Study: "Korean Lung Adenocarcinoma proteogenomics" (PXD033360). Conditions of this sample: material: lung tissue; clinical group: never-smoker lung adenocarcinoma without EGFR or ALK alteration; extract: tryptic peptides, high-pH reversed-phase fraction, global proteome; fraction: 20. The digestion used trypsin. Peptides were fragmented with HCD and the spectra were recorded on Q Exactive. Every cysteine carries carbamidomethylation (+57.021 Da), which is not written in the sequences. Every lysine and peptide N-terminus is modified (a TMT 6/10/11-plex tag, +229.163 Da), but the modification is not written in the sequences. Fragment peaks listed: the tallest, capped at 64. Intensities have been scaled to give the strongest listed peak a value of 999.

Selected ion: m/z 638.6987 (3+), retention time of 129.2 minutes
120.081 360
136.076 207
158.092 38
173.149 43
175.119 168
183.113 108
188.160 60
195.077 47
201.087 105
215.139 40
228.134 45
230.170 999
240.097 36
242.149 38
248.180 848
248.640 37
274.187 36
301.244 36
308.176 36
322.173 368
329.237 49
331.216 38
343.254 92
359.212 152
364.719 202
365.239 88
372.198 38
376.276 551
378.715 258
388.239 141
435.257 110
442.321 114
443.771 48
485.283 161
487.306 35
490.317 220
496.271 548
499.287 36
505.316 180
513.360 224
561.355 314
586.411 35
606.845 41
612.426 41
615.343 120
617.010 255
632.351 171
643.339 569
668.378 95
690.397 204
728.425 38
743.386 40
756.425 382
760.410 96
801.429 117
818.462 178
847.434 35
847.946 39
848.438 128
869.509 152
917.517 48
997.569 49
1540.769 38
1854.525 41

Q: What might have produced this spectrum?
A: EHFIIQVQEANK [99%]

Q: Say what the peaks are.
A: 120.08 imm F | 201.09 internal EA | 228.13 internal QV | 230.17 intact tag | 242.15 internal IQ | 248.64 b2++ | 322.17 b3++ | 331.22 a1 | 359.21 b1 | 376.28 y1 | 378.72 b4++ | 435.26 b5++ | 490.32 y2 | 496.27 b2 | 499.29 b6++ | 561.36 y3 | 615.34 a3 | 643.34 b3 | 690.40 y4 | 728.43 a4 | 756.43 b4 | 801.43 y5-NH3 | 818.46 y5 | 869.51 b5 | 917.52 y6 | 997.57 b6

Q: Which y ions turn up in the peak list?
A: y1, y2, y3, y4, y5 and y6.

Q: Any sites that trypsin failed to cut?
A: No.